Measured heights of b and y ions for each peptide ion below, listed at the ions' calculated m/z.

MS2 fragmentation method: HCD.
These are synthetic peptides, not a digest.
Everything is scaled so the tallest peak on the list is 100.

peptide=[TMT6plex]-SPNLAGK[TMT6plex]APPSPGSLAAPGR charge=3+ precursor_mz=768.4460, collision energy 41
175.119	26	y(1)
232.140	3	y(2)
317.202	100	b(1)
329.193	49	y(3)
400.230	22	y(4)
413.233	10	y(9)++
456.749	2	y(10)++
471.267	20	y(5)
528.298	29	b(3)
553.801	25	y(12)++
563.853	98	b(7)++
584.352	8	y(6)
599.371	77	b(8)++
641.382	25	b(4)
647.898	8	b(9)++
671.383	6	y(7)
696.424	2	b(10)++
712.419	19	b(5)
728.405	11	y(8)
739.940	17	b(11)++
767.949	4	y(14)++
769.441	12	b(6)
796.460	8	y(15)++
816.977	3	b(13)++
825.458	38	y(9)
831.978	7	y(16)++
860.493	12	b(14)++
888.520	2	y(17)++
912.490	15	y(10)
917.035	3	b(15)++
952.554	5	b(16)++
994.068	10	y(19)++
1009.543	34	y(11)
1065.110	2	b(19)++
1106.595	87	y(12)
1126.698	9	b(7)
1177.632	20	y(13)
1197.736	6	b(8)

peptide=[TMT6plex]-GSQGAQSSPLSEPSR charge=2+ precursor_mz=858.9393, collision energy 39
175.119	52	y(1)
287.192	22	b(1)
359.204	100	y(3)
374.224	20	b(2)
502.282	20	b(3)
559.304	17	b(4)
630.341	26	b(5)
758.399	47	b(6)
785.415	23	y(7)
845.431	33	b(7)
872.447	14	y(8)
932.464	40	b(8)
959.479	25	y(9)
1142.600	13	b(10)
1215.596	29	y(12)
1343.655	13	y(13)
1358.675	18	b(12)

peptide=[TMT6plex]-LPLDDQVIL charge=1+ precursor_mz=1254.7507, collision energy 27
343.254	65	b(1)
440.307	3	b(2)
472.313	1	y(4)
553.391	16	b(3)
668.418	61	b(4)
783.445	79	b(5)
911.504	45	b(6)
912.504	55	y(8)
1010.572	100	b(7)
1123.656	90	b(8)

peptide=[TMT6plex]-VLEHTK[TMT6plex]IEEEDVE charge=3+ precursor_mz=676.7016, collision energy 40
148.060	45	y(1)
247.129	10	y(2)
329.239	34	b(1)
354.716	40	b(4)++
405.240	22	b(5)++
442.323	25	b(2)
571.365	100	b(3)
583.869	27	b(6)++
640.411	8	b(7)++
704.932	13	b(8)++
708.424	16	b(4)
769.453	9	b(9)++
809.472	7	b(5)
833.974	5	b(10)++
891.488	18	b(11)++